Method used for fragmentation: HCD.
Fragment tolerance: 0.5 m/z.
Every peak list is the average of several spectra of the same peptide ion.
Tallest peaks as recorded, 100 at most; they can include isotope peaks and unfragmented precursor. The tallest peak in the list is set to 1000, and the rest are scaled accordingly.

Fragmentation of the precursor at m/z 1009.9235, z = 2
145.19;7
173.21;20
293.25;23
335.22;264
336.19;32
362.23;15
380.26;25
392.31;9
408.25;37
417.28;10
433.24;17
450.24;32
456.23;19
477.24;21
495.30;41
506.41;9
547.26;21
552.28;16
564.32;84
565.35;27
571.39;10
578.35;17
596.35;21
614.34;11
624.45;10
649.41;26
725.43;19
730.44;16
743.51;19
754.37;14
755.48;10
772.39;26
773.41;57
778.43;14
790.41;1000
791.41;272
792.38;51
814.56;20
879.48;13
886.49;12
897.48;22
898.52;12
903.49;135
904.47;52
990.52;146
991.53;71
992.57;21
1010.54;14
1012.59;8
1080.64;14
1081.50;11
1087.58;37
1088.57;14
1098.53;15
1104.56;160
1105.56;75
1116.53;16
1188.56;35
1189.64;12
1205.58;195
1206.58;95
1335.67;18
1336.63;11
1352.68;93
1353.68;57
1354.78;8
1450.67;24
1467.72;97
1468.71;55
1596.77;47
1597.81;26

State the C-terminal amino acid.
R, arginine.

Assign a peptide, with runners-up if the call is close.
ATSYEDFTNSLPENDC[Carbamidomethyl]R, probability 0.99

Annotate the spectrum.
790.41 [y6+] | 791.41 [y6+ M+1] | 335.22 [y2+] | 1205.58 [y10+] | 1104.56 [y9+] | 990.52 [y8+] | 903.49 [y7+] | 1467.72 [y12+] | 1206.58 [y10+ M+1] | 1352.68 [y11+] | 564.32 [y4+] | 1105.56 [y9+ M+1] | 991.53 [y8+ M+1] | 1353.68 [y11+ M+1] | 773.41 [y6-NH3+] | 1468.71 [y12+ M+1] | 904.47 [y7+ M+1] | 1596.77 [y13+] | 1087.58 [y9-NH3+] | 1188.56 [y10-NH3+] | 450.24 [y3+] | 565.35 [y4+ M+1] | 1597.81 [y13+ M+1] | 649.41 [b6-H2O+] | 772.39 [y6-H2O+] | 1450.67 [y12-NH3+] | 897.48 [b8-H2O+] | 547.26 [y4-NH3+] | 1116.53 [b10+] | 1098.53 [b10-H2O+] | 898.52 [b8-H2O+ M+1] | 1189.64 [y10-NH3+ M+1]

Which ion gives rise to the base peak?
The ion y6+ accounts for m/z 790.41: the last 6 residues (PENDCR), charge 1+.

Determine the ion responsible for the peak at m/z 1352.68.
The peak at m/z 1352.68 belongs to y11+, i.e. the last 11 residues (FTNSLPENDCR), charge 1+.

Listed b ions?
b10.